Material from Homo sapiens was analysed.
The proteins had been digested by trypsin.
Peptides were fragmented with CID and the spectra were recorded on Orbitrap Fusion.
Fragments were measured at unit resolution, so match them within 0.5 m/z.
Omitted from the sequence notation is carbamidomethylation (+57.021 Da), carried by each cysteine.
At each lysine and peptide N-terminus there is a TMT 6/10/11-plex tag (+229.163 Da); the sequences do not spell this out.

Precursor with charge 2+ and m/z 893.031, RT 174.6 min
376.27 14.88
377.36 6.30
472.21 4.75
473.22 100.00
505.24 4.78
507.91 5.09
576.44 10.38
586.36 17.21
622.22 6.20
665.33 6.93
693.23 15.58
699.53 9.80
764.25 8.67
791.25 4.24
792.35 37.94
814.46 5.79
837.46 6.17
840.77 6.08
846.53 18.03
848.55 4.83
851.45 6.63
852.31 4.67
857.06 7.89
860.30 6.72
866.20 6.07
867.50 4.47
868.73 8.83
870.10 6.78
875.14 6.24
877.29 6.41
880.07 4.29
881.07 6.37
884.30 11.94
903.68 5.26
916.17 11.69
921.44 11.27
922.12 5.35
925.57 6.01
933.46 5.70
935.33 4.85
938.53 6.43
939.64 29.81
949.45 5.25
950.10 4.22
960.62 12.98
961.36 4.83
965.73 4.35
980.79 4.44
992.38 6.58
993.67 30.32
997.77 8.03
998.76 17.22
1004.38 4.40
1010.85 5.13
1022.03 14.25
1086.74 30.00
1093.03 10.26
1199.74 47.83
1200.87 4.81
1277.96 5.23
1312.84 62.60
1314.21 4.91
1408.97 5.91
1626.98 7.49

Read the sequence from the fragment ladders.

In neutral form, the 2+ precursor at m/z 893.031 has a mass of 1784.047 Da.

y-ion series, C-terminus onward, starting at 19.018 (water plus a proton):
y1 376.27: +357.25 = K(+229.16)
y2 473.22: +96.95 = P
y3 586.36: +113.14 = L/I
y4 699.53: +113.17 = L/I
y5 846.53: +147.00 = F
y6 993.67: +147.14 = F
y7 1093.03: +99.36 = V
y9 1277.96: +184.93 = a gap that could be A + N, or G + Q
y10 1408.97: +131.01 = M
Delta mass, final y ion to intact peptide (MH+): 376.08 = F with the terminal +229.16

The b ladder begins at 1.007 (a proton) and is read from the N-terminus:
b(n) 622.22: +621.21 = a gap of unknown composition
b(n) 693.23: +71.01 = A
b(n) 792.35: +99.12 = V
b(n) 939.64: +147.29 = F
b(n) 1086.74: +147.10 = F
b(n) 1199.74: +113.00 = L/I
b(n) 1312.84: +113.10 = L/I
MH+ - H2O - last b ion: 454.20 = a gap that could be K(+229.16) + P

Across the two ladders, b 622.22 to the complement of y 1277.96: 114.12 = N

The matched sequence, FMNAVFFLLPK, has a theoretical mass of 1784.046 Da. Caveat: nothing in these steps tells L from I.

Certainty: confident
Annotated peaks: y_1 376.27, y_2 473.22, y_3 586.36, b_3 622.22, a_4 665.33, b_4 693.23, y_4 699.53, b_5 792.35, y_5 846.53, precursor-18^2 884.30, b_6-18 921.44, b_6 939.64, y_6 993.67, b_7 1086.74, y_7 1093.03, b_8 1199.74, b_8 iso1 1200.87, y_9 1277.96, b_9 1312.84, y_10 1408.97